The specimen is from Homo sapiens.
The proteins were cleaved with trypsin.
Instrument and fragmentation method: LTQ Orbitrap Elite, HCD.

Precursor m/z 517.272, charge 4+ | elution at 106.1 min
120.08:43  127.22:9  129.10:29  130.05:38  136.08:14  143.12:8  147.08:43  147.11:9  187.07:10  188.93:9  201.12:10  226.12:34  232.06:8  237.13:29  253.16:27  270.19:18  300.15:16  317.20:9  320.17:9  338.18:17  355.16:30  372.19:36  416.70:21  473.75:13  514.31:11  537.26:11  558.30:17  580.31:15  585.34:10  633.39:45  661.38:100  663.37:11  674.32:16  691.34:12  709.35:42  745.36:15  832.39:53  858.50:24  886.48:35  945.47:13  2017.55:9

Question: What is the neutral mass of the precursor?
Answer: With 1.00728 as the proton mass, (m/z − 1.00728) × 4 = 2065.059 Da.

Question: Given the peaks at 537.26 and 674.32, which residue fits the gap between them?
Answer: The observed gap, 137.06, agrees with the residue mass of histidine (H), 137.06.

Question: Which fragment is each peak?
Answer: y1 +K (147.11) | y4 +DQF (537.26) | y5 +H (674.32) | y6 +A (745.36) | y7 +S (832.39) | y7(2+) (416.70) | y8 +I (945.47) | y10(2+) +GL (558.30) | b2 +VH (237.13) | b3 +T (338.18) | b5 +IE (580.31) | b6 +E (709.35) | y1-H2O (129.10) | b3-H2O (320.17) | b6-H2O (691.34) | internal IEG (300.15) | imm. F (120.08)

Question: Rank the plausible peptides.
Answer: VHTIEEIEGLISAHDQFK
Confidence in the match: 0.99
Alternative assignments: n/a

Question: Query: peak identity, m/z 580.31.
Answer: The annotation at m/z 580.31 is b5, which stands for the first 5 residues (VHTIE), charge 1+.